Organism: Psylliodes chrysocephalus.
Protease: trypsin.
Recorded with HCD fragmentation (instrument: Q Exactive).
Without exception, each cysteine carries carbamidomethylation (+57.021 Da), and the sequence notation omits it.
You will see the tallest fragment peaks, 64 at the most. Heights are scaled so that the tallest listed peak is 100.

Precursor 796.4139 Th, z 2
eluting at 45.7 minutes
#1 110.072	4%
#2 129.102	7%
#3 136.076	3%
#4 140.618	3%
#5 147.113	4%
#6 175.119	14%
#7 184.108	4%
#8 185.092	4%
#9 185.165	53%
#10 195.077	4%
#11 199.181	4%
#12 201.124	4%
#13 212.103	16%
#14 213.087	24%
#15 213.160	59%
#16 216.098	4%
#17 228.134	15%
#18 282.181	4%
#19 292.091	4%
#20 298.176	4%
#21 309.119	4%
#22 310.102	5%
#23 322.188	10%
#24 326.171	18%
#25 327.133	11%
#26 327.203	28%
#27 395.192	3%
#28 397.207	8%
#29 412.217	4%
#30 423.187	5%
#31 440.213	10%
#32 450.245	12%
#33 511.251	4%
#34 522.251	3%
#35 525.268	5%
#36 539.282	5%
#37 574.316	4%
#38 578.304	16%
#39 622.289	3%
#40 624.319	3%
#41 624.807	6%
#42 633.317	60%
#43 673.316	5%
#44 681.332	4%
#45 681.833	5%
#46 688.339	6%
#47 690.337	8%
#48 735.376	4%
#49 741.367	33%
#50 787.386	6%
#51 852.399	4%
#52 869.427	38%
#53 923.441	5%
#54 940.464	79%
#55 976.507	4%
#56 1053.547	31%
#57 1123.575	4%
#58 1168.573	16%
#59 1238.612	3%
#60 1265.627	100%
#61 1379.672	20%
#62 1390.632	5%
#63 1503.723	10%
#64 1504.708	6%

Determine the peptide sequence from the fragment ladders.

Precursor m/z = 796.4139, charge = 2+, neutral mass = 1590.813 Da.

Beginning at water plus a proton (19.018), read the y ions from the C-terminus:
y1 175.119: +156.101 = R
y2 322.188: +147.069 = F
y3 450.245: +128.057 = Q
y4 578.304: +128.059 = Q
y5 741.367: +163.063 = Y
y6 869.427: +128.060 = Q
y7 940.464: +71.037 = A
y8 1053.547: +113.083 = L/I
y9 1168.573: +115.026 = D
y10 1265.627: +97.054 = P
y11 1379.672: +114.045 = N
The last y ion falls 212.15 short of MH+, which corresponds to perhaps L/I + V (order unknown)

From the N-terminus, the b series, with one proton (1.007) as its origin:
b2 213.160: +212.153 = perhaps L/I + V (order unknown)
b3 327.203: +114.043 = N
b5 539.282: +212.079 = perhaps D + P (order unknown)

Partial sequence: {212.153}NPDLAQYQQFR. L = Leu or Ile.

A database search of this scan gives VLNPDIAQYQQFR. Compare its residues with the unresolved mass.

212.153 = VL (calculated 212.152)
Whole peptide: calculated 1590.815 Da, measured 1590.813.

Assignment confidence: 99%
Annotation: y10 at 1265.63 | y7 at 940.46 | y10^2 at 633.32 | b2 at 213.16 | a2 at 185.17 | y6 at 869.43 | y5 at 741.37 | y8 at 1053.55 | b3 at 327.20 | internal-PD at 213.09 | y11 at 1379.67 | internal-PDI at 326.17 | y4 at 578.30 | internal-NP at 212.10 | y9 at 1168.57 | internal-LN at 228.13 | y1 at 175.12 | y3 at 450.25 | y2 at 322.19 | internal-LNPD at 440.21 | y11^2 at 690.34 | internal-PDIA at 397.21 | y10-17^2 at 624.81 | b5 at 539.28 | internal-PDIAQ at 525.27 | y11-18^2 13C at 681.83 | y7-17 at 923.44 | internal-PD-28 at 185.09 | internal-NP-28 at 184.11 | y6-17 at 852.40 | y11-18^2 at 681.33 | b5-17 at 522.25 | Imm-Y at 136.08